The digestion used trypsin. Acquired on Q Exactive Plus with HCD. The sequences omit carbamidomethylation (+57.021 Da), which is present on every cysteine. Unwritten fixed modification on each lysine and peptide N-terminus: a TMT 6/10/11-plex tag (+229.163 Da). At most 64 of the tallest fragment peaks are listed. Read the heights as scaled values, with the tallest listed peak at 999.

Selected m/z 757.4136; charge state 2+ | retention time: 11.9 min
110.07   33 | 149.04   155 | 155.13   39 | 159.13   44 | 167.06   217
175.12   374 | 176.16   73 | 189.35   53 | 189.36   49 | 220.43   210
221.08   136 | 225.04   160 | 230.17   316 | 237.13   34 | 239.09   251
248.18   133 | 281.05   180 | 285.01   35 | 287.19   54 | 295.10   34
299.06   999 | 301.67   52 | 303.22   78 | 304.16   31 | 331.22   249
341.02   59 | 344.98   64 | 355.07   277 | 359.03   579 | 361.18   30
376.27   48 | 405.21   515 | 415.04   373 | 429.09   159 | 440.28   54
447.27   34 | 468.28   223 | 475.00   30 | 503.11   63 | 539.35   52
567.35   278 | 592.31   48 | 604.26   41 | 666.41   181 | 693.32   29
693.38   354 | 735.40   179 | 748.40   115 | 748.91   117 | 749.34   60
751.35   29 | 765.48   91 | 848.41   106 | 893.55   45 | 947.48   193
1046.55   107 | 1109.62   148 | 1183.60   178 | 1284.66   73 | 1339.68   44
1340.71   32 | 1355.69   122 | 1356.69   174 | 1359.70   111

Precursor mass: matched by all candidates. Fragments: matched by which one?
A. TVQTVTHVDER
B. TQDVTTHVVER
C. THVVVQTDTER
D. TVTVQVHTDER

Selected: C, THVVVQTDTER.

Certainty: near certain, 99%
Matched peaks: 175.12 = y1 | 304.16 = y2 | 405.21 = y3 | 749.34 = y6 | 848.41 = y7 | 947.48 = y8 | 1046.55 = y9 | 1183.60 = y10 | 592.31 = y10²⁺ | 331.22 = b1 | 468.28 = b2 | 567.35 = b3 | 666.41 = b4 | 765.48 = b5 | 893.55 = b6 | 447.27 = b6²⁺ | 1109.62 = b8 | 604.26 = y5-NH3 | 303.22 = a1 | 440.28 = a2 | 539.35 = a3 | 748.40 = precursor-H2O²⁺ | 748.91 = precursor-NH3²⁺ | 110.07 = imm. H | 230.17 = whole tag